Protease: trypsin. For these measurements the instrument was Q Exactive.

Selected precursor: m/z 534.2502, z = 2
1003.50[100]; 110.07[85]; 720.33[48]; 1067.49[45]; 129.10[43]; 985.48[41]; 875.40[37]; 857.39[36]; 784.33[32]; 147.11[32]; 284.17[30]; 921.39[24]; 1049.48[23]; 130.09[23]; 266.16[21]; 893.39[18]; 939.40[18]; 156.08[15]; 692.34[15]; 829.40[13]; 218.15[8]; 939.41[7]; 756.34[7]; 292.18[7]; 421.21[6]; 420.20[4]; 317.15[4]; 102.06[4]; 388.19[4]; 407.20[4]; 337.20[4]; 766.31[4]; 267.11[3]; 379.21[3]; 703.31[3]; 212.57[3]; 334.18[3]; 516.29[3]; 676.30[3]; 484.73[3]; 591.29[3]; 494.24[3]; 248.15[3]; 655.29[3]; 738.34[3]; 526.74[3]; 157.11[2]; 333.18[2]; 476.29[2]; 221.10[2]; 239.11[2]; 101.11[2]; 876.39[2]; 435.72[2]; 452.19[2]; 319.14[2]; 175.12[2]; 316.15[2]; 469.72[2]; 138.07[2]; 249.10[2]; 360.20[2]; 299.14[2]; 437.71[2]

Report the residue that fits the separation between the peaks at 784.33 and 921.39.
A residue mass of 137.06, that of histidine (H), matches the observed gap of 137.06.

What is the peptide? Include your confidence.
RYSM[Oxidation]TEHK, 99%

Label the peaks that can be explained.
101.11 is immonium K, 102.06 is immonium E, 110.07 is immonium H, 129.10 is y1-H2O, 130.09 is y1-NH3, 147.11 is y1, 266.16 is y2-H2O, 284.17 is y2, 292.18 is a2, 319.14 is b5-H2O^2, 379.21 is a3, 407.20 is b3, 452.19 is b7-H2O^2, 591.29 is b5-CH4SO, 655.29 is b5, 720.33 is b6-CH4SO, 756.34 is a6, 784.33 is b6, 857.39 is b7-CH4SO, 893.39 is a7, 921.39 is b7, 1067.49 is prec

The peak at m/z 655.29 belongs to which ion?
m/z 655.29, ion b5, the first 5 residues (RYSMT), charge 1+.

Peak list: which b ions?
b3, b5, b6 and b7.